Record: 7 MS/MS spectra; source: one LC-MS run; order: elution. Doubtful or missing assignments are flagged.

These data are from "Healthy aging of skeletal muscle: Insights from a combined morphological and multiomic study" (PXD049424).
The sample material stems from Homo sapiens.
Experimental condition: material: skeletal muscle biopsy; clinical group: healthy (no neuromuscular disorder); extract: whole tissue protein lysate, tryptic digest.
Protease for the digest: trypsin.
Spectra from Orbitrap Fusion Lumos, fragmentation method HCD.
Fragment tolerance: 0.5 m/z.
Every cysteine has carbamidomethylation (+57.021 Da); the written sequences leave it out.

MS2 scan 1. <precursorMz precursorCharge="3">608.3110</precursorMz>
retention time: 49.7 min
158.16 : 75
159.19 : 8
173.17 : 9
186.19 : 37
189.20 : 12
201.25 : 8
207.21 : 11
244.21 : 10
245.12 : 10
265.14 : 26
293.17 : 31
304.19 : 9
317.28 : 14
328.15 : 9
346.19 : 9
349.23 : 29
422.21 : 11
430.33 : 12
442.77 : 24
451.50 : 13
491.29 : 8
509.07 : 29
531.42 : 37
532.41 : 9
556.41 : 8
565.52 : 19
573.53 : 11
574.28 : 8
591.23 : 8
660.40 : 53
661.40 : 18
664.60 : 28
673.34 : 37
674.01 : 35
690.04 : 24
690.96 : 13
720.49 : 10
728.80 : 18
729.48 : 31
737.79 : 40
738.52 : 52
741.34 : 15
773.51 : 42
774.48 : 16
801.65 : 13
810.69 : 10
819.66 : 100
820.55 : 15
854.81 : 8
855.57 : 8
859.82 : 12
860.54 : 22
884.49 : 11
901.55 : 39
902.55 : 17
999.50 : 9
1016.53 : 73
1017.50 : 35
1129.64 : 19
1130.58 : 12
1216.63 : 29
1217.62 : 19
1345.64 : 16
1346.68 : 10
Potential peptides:
#1 NAYEESLDQLETLKR[Methyl] (prob. 70%)
#2 NAYEESLDQLETLK[Methyl]R (prob. 20%)
Too few site-determining ions to place the modification firmly.
Assignments, assuming the first: [(158.16, "a2"), (186.19, "b2"), (189.20, "y1"), (317.28, "y2"), (349.23, "b3"), (430.33, "y3"), (451.50, "y7++"), (509.07, "y8++"), (531.42, "y4"), (532.41, "y4 isotope"), (556.41, "y9-H2O++"), (565.52, "y9++"), (660.40, "y5"), (661.40, "y5 isotope"), (673.34, "y11++"), (737.79, "y12++"), (773.51, "y6"), (774.48, "y6 isotope"), (819.66, "y13++"), (854.81, "y14++"), (884.49, "y7-NH3"), (901.55, "y7"), (902.55, "y7 isotope"), (999.50, "y8-NH3"), (1016.53, "y8"), (1017.50, "y8 isotope"), (1129.64, "y9"), (1130.58, "y9 isotope"), (1216.63, "y10"), (1217.62, "y10 isotope"), (1345.64, "y11"), (1346.68, "y11 isotope")]

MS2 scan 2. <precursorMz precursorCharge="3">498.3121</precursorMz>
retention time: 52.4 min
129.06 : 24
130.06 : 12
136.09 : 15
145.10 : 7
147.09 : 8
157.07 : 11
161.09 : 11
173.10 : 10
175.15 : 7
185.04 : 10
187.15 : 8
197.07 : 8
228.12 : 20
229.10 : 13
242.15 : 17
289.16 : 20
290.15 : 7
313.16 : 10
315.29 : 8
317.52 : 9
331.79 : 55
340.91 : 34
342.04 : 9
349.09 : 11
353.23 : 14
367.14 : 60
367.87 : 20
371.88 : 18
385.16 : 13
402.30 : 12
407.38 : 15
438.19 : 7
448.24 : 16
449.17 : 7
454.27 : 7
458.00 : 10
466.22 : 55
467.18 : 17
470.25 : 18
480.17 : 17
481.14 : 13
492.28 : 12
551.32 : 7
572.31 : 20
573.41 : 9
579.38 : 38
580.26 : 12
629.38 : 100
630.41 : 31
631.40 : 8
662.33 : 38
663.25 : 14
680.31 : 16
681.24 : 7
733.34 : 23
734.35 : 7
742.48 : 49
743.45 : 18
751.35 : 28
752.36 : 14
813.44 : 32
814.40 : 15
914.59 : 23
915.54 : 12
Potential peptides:
#1 HGATVLTALGGILK[Methyl]K (prob. 90%)
Mods: methylation on K14
Error: +0.5 ppm
Species: Homo sapiens
Residues whose order the peaks leave open: H1-T4, G11-I12
Assignments: [(129.06, "y1-H2O"), (145.10, "y2++"), (147.09, "y1"), (289.16, "y2"), (315.29, "y6++"), (331.79, "b7-H2O++"), (340.91, "b7++"), (349.09, "b4-H2O"), (367.14, "b4"), (371.88, "y7++"), (402.30, "y3"), (407.38, "y8++"), (438.19, "a5"), (458.00, "y9++"), (466.22, "b5"), (467.18, "b5 isotope"), (492.28, "p-H2O+++"), (551.32, "a6"), (572.31, "y5"), (573.41, "y5 isotope"), (579.38, "b6"), (580.26, "b6 isotope"), (629.38, "y6"), (630.41, "y6 isotope"), (662.33, "b7-H2O"), (663.25, "b7-H2O isotope"), (680.31, "b7"), (681.24, "b7 isotope"), (733.34, "b8-H2O"), (734.35, "b8-H2O isotope"), (742.48, "y7"), (743.45, "y7 isotope"), (751.35, "b8"), (752.36, "b8 isotope"), (813.44, "y8"), (814.40, "y8 isotope"), (914.59, "y9"), (915.54, "y9 isotope")]

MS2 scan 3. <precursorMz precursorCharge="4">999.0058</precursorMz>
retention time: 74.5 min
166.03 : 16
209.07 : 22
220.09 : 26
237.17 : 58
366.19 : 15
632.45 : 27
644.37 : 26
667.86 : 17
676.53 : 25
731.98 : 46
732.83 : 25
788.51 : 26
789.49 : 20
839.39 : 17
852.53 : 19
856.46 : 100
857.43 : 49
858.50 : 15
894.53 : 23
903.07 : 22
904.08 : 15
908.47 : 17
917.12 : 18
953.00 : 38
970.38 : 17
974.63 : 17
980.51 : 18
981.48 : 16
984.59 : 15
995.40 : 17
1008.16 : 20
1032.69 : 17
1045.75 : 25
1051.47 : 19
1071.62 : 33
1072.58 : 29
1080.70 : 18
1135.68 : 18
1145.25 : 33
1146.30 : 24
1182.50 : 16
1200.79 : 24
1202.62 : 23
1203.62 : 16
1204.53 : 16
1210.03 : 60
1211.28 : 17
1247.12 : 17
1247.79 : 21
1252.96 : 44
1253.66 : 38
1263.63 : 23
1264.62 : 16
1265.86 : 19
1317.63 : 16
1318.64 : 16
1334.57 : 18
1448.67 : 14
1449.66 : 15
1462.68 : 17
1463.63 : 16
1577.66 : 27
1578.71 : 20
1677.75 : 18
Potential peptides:
#1 VHEEEIRELQAQLQEQQVQVEMDMSKPDLTAALR selected as M+1 (prob. 80%)
Assignments: [(209.07, "a2"), (237.17, "b2"), (366.19, "b3"), (632.45, "b10++"), (644.37, "y6"), (667.86, "b11++"), (731.98, "b12++"), (788.51, "b13++"), (839.39, "y8-NH3 or y15++"), (852.53, "b14++"), (856.46, "y8"), (857.43, "y8 isotope"), (903.07, "y16++"), (917.12, "b15++"), (974.63, "b24+++"), (984.59, "y9"), (1071.62, "y10"), (1072.58, "y10 isotope"), (1080.70, "y19++"), (1135.68, "b9"), (1145.25, "y20++"), (1202.62, "y11"), (1203.62, "y11 isotope"), (1210.03, "y31+++"), (1252.96, "y32+++"), (1263.63, "b10"), (1264.62, "b10 isotope"), (1265.86, "y22++"), (1317.63, "y12"), (1318.64, "y12 isotope"), (1334.57, "b11"), (1448.67, "y13"), (1449.66, "y13 isotope"), (1462.68, "b12"), (1463.63, "b12 isotope"), (1577.66, "y14"), (1578.71, "y14 isotope")]

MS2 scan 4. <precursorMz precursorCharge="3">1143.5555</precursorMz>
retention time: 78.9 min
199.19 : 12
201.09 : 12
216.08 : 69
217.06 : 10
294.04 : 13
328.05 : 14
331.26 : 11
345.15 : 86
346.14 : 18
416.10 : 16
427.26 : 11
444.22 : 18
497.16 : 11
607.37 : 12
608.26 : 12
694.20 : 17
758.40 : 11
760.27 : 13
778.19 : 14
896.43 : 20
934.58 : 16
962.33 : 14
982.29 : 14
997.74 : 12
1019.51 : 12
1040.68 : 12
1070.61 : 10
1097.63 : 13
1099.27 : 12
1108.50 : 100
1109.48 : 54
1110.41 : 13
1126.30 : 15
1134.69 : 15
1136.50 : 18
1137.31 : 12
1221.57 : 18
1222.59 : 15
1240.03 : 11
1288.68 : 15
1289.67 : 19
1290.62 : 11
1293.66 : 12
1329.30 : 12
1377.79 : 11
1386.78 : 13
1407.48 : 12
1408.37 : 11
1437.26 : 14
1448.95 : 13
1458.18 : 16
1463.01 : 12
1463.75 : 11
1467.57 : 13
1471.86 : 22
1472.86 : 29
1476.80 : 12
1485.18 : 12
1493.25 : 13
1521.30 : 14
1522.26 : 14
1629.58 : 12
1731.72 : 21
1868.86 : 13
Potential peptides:
#1 SQEVATNANYR[Deamidated]NVIHTYNMLPDAMSFELAK (prob. 25%)
#2 SQEVATN[Deamidated]ANYRNVIHTYNMLPDAMSFELAK (prob. 25%)
#3 SQEVATNANYRN[Deamidated]VIHTYNMLPDAMSFELAK (prob. 20%)
#4 SQEVATNAN[Deamidated]YRNVIHTYNMLPDAMSFELAK (prob. 10%)
Too few site-determining ions to place the modification firmly.
Assignments, assuming the first: [(201.09, "y2-NH3"), (216.08, "b2"), (328.05, "b3-NH3"), (331.26, "y3"), (345.15, "b3"), (427.26, "b4-NH3"), (444.22, "b4"), (607.37, "y5"), (694.20, "y18+++ or y6"), (896.43, "y8"), (934.58, "y16++"), (982.29, "b17++ or y17-H2O++"), (1040.68, "y18++"), (1097.63, "y19++"), (1108.50, "y10"), (1109.48, "y10 isotope"), (1221.57, "y11"), (1222.59, "y11 isotope"), (1293.66, "b23-H2O++"), (1407.48, "y24++"), (1458.18, "y25++"), (1485.18, "b26++"), (1493.25, "y26++")]

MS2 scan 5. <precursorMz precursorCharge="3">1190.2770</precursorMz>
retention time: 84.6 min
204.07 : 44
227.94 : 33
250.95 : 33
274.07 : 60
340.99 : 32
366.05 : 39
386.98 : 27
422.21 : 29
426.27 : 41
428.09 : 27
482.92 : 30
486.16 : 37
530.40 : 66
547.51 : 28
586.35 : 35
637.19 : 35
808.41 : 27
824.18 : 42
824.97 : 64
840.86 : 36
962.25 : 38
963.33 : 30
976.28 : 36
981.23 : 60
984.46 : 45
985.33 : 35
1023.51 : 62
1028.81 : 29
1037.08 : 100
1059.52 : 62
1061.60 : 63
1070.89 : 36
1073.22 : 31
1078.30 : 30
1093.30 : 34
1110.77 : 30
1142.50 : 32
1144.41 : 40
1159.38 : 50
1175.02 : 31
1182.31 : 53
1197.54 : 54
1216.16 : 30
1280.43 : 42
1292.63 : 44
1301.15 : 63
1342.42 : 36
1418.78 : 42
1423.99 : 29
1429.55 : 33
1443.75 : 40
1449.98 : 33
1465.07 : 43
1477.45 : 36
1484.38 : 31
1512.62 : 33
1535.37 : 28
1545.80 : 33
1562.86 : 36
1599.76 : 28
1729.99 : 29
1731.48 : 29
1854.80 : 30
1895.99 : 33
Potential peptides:
#1 LFDYFPKPYPNSEAARAANNGALPPDLSYIVR selected as M+2 (prob. 60%)
#2 LFDYFPKPYPNSEAARAANN[Deamidated]GALPPDLSYIVR selected as M+1 (prob. 15%)
A deamidated peptide is hard to tell from a heavier isotope of the unmodified one.
Assignments, assuming the first: [(274.07, "y2"), (386.98, "y3"), (530.40, "y9++"), (586.35, "b9++"), (637.19, "y5"), (962.25, "y8"), (963.33, "y8 isotope"), (984.46, "b17++"), (1059.52, "y9"), (1093.30, "y21++"), (1280.43, "y24++"), (1599.76, "y15")]

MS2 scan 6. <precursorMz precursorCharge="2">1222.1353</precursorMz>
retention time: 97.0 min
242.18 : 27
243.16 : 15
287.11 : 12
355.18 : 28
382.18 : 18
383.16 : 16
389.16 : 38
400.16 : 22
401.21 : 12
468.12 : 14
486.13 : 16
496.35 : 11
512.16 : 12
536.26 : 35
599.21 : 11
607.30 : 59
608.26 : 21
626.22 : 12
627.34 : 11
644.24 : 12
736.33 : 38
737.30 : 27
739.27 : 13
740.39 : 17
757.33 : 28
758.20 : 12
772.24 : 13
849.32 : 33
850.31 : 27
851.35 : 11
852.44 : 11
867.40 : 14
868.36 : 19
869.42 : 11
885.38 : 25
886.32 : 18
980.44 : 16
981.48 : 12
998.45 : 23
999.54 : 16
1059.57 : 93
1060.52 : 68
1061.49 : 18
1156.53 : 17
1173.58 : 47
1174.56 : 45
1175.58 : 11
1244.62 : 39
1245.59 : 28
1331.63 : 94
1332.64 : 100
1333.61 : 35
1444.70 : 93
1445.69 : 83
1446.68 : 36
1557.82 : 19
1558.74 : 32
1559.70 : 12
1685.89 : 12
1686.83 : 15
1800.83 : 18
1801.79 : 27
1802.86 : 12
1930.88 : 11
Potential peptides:
#1 IQGTLEDQIISAN[Deamidated]PLLEAFGNAK (prob. 65%)
#2 IQGTLEDQ[Deamidated]IISANPLLEAFGNAK (prob. 15%)
Too few site-determining ions to place the modification firmly.
Assignments, assuming the first: [(242.18, "b2"), (382.18, "b4-H2O"), (389.16, "y4"), (400.16, "b4"), (496.35, "b5-NH3"), (536.26, "y5"), (607.30, "y6"), (608.26, "y6 isotope"), (736.33, "y7"), (739.27, "b7-H2O"), (740.39, "b7-NH3"), (757.33, "b7"), (758.20, "b7 isotope"), (849.32, "y8"), (867.40, "b8-H2O"), (868.36, "b8-NH3"), (869.42, "b8-NH3 isotope"), (885.38, "b8"), (980.44, "b9-H2O"), (998.45, "b9"), (999.54, "b9 isotope"), (1059.57, "y10"), (1060.52, "y10 isotope"), (1156.53, "y11-H2O or y22-H2O++"), (1174.56, "y11"), (1175.58, "y11 isotope"), (1245.59, "y12"), (1332.64, "y13"), (1333.61, "y13 isotope"), (1445.69, "y14"), (1446.68, "y14 isotope"), (1558.74, "y15"), (1559.70, "y15 isotope"), (1686.83, "y16"), (1801.79, "y17"), (1802.86, "y17 isotope"), (1930.88, "y18")]

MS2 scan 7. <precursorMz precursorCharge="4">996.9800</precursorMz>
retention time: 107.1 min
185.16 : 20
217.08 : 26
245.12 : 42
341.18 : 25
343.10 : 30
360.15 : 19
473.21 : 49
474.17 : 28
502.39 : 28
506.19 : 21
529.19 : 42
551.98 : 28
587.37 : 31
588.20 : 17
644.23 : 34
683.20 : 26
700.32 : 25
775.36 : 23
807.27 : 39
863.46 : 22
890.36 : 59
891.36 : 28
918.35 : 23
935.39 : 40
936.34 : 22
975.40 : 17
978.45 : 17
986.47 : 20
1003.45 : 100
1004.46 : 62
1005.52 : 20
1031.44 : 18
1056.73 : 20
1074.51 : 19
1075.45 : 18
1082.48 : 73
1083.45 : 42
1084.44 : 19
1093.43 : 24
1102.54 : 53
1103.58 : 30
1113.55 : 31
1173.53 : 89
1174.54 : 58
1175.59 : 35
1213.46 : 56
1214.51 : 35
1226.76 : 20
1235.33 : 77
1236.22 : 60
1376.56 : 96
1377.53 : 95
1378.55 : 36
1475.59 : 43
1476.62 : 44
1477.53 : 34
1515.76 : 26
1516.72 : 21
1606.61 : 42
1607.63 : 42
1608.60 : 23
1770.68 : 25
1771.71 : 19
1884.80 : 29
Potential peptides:
#1 AAFNSGKVDIVAINDPFIDLNYMVYMFQ[Deamidated]YDSTHGK (prob. 45%)
#2 AAFNSGKVDIVAINDPFIDLN[Deamidated]YMVYMFQYDSTHGK (prob. 20%)
#3 AAFNSGKVDIVAINDPFIDLNYMVYMFQYDSTHGK selected as M+1 (prob. 20%)
Species: Homo sapiens
Assignments, assuming the first: [(341.18, "y3"), (473.21, "b5-H2O"), (502.39, "b10++"), (529.19, "y5"), (551.98, "b11++"), (587.37, "b12++"), (644.23, "y6"), (775.36, "b8"), (807.27, "y7"), (890.36, "b9"), (891.36, "b9 isotope"), (918.35, "y8-H2O"), (936.34, "y8"), (975.40, "a10"), (986.47, "b10-NH3"), (1003.45, "b10"), (1004.46, "b10 isotope"), (1056.73, "y17++"), (1074.51, "a11"), (1083.45, "y9"), (1084.44, "y9 isotope"), (1102.54, "b11"), (1103.58, "b11 isotope"), (1113.55, "y18++"), (1173.53, "b12"), (1174.54, "b12 isotope"), (1214.51, "y10"), (1235.33, "y20++"), (1377.53, "y11"), (1378.55, "y11 isotope"), (1476.62, "y12"), (1477.53, "y12 isotope"), (1515.76, "b15"), (1516.72, "b15 isotope"), (1607.63, "y13"), (1608.60, "y13 isotope"), (1770.68, "y14"), (1771.71, "y14 isotope"), (1884.80, "y15")]